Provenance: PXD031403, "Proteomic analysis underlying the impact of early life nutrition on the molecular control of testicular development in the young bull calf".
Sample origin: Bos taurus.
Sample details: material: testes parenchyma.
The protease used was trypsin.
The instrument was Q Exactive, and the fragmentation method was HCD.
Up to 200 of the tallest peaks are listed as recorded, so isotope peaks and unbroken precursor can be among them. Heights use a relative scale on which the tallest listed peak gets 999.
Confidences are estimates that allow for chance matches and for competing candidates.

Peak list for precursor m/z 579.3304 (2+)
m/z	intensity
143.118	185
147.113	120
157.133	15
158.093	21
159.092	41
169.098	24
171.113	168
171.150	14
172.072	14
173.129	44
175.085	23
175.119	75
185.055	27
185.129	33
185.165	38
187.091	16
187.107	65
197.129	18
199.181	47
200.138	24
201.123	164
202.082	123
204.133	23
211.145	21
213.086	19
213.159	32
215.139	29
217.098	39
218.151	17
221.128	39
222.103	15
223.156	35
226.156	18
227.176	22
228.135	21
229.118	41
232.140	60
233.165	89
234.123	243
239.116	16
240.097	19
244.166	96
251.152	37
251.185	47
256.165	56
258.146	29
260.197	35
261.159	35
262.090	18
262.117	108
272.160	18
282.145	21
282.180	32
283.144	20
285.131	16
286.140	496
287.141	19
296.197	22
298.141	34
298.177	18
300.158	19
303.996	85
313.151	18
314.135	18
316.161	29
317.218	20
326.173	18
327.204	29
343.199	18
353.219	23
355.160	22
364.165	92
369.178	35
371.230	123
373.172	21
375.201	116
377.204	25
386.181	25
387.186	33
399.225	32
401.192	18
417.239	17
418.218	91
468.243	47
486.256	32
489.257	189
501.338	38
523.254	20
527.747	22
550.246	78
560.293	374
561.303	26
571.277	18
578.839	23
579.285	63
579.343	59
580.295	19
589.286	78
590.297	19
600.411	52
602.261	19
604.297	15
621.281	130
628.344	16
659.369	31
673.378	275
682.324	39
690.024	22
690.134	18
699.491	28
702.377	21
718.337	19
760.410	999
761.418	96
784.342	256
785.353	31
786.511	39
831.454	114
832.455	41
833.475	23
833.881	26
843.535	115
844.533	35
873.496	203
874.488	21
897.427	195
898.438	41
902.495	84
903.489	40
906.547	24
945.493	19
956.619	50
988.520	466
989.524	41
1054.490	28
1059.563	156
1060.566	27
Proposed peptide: AALAATLEELR
Confidence: 95%
Mods: none
Chemical formula: C50H88N14O17
Precursor mass error: +0.9 ppm
Intensity explained: 17%
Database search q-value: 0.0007
Protein match: Cytospin-A (SPECC1L, A0A3Q1MCL9)
Measured neutral mass: 1156.646 Da
Order not shown by the fragments: A1-L3, L7-E8, E9-L10
Marked peaks:
158.093	y_1-NH3
175.119	y_1
256.165	b_3
327.204	b_4
417.239	y_3
659.369	y_5
760.410	y_6
761.418	y_6 M+1
831.454	y_7
832.455	y_7 M+1
902.495	y_8
Looks chimeric with: VADISLAAWGR/2 at m/z 579.82, with b_2 171.113, y_2 232.140, b_3 286.140, b_4 399.225, y_3 418.218, b_5 486.256, y_4 489.257, y_5 560.293, y_6 673.378, y_8 873.496, y_9 988.520, y_10 1059.563